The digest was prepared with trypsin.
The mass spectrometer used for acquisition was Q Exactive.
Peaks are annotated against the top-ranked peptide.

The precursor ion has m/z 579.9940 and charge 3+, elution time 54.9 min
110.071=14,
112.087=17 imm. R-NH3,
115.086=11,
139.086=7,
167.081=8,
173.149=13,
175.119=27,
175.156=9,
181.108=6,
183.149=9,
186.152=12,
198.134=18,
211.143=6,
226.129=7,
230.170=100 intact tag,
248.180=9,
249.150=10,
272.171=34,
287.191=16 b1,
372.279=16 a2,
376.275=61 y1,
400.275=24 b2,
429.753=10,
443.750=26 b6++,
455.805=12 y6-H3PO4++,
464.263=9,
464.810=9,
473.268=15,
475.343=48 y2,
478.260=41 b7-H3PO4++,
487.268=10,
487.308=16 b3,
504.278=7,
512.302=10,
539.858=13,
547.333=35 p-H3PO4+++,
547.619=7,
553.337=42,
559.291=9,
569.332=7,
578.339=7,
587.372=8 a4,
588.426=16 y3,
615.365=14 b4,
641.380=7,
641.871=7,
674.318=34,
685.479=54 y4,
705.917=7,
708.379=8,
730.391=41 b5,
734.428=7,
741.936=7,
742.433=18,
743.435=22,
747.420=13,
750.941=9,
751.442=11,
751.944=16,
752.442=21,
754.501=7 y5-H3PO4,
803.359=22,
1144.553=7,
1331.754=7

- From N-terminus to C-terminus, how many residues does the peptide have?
  Residue count: 11.

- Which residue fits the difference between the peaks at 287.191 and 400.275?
  The observed gap, 113.084, agrees with the residue mass of leucine or isoleucine (L/I), 113.084.

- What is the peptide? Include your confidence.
  1. [+229.1629]-GISQDRS[+79.9663]PLVK[+229.1629] (99%)

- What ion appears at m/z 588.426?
  It is y3 at m/z 588.426: the last 3 residues (LVK), charge 1+.

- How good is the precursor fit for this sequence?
  Calculated m/z 579.9937 implies an error of +0.6 ppm.